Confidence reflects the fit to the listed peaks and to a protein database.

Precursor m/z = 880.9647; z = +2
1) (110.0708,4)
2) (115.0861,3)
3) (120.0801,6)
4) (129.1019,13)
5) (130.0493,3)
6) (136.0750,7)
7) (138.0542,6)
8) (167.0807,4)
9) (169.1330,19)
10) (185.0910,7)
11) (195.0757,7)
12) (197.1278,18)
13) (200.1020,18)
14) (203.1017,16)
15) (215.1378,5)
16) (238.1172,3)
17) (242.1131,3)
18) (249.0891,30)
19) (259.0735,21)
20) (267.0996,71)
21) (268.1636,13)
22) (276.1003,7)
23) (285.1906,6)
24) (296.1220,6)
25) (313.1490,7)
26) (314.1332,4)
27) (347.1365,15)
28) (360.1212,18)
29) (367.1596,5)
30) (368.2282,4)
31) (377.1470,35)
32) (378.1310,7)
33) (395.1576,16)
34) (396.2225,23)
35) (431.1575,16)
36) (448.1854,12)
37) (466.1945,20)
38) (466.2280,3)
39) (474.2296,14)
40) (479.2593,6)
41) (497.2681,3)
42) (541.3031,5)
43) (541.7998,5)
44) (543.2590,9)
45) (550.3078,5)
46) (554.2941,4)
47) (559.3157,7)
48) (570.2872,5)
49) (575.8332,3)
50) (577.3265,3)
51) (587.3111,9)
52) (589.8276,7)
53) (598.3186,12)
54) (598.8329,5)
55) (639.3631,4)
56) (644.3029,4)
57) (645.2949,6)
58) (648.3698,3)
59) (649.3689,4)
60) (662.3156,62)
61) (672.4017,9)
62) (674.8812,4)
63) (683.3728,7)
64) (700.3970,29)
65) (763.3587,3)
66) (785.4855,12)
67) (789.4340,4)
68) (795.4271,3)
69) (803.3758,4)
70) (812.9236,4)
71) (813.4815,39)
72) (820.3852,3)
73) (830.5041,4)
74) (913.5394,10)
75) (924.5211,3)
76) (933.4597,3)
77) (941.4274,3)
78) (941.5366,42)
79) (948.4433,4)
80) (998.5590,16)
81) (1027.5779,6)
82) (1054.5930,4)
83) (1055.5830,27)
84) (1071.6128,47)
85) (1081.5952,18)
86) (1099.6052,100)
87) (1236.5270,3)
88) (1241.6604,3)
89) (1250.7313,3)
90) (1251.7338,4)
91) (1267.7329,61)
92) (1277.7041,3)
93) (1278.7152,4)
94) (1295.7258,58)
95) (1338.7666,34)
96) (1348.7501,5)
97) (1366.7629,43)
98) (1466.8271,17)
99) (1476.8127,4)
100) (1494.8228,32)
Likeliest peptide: SETRILLQGTPVAQM[Oxidation]T - almost certain, 99%
Modifications: oxidation on M15 | Formula: C74H129N21O26S | Error: +0.6 ppm | Cleavages seen: 11 of 15 | Source protein: Complement C3 (C3, P01024) | Organism: Homo sapiens | Neutral mass: 1759.915 Da
Labelled peaks:
| m/z | ion |
|---|---|
| 169.1330 | internal PV-CO |
| 197.1278 | internal PV |
| 200.1020 | internal AQ |
| 203.1017 | y2-CH4SO |
| 249.0891 | y2-H2O |
| 267.0996 | y2 |
| 268.1636 | internal PVA |
| 276.1003 | internal QM[Oxidation] |
| 347.1365 | internal AQM[Oxidation] |
| 377.1470 | y3-H2O |
| 378.1310 | y3-NH3 |
| 395.1576 | y3 |
| 396.2225 | internal PVAQ |
| 448.1854 | y4-H2O |
| 466.1945 | y4 |
| 474.2296 | b4 |
| 541.3031 | b10-H2O^2 |
| 541.7998 | b10-H2O^2 13C |
| 543.2590 | internal PVAQM[Oxidation] |
| 550.3078 | b10^2 |
| 559.3157 | a5 |
| 570.2872 | b5-NH3 |
| 587.3111 | b5 |
| 589.8276 | b11-H2O^2 |
| 598.3186 | y6-CH4SO |
| 598.8329 | b11^2 |
| 639.3631 | b12-H2O^2 |
| 644.3029 | y6-H2O |
| 645.2949 | y6-NH3 |
| 648.3698 | b12^2 |
| 662.3156 | y6 |
| 672.4017 | a6 |
| 674.8812 | b13-H2O^2 |
| 683.3728 | b6-NH3 |
| 700.3970 | b6 |
| 763.3587 | y7 |
| 785.4855 | a7 |
| 812.9236 | b15-NH3^2 |
| 813.4815 | b7 |
| 820.3852 | y8 |
| 913.5394 | a8 |
| 941.5366 | b8 |
| 948.4433 | y9 |
| 998.5590 | b9 |
| 1071.6128 | a10 |
| 1081.5952 | b10-H2O |
| 1099.6052 | b10 |
| 1267.7329 | a12 |
| 1295.7258 | b12 |
| 1338.7666 | a13 |
| 1348.7501 | b13-H2O |
| 1366.7629 | b13 |
| 1466.8271 | a14 |
| 1476.8127 | b14-H2O |
| 1494.8228 | b14 |

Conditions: The sample is from Homo sapiens. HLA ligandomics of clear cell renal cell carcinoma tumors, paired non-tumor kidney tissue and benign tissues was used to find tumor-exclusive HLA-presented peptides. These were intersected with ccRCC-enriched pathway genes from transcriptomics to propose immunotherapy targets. Experimental condition: material: tumor tissue; clinical group: clear cell renal cell carcinoma; extract: HLA class II peptides (Tü39 and L243 immunoprecipitation). No digest: the peptides were measured without adding a protease. Acquired on LTQ Orbitrap with HCD.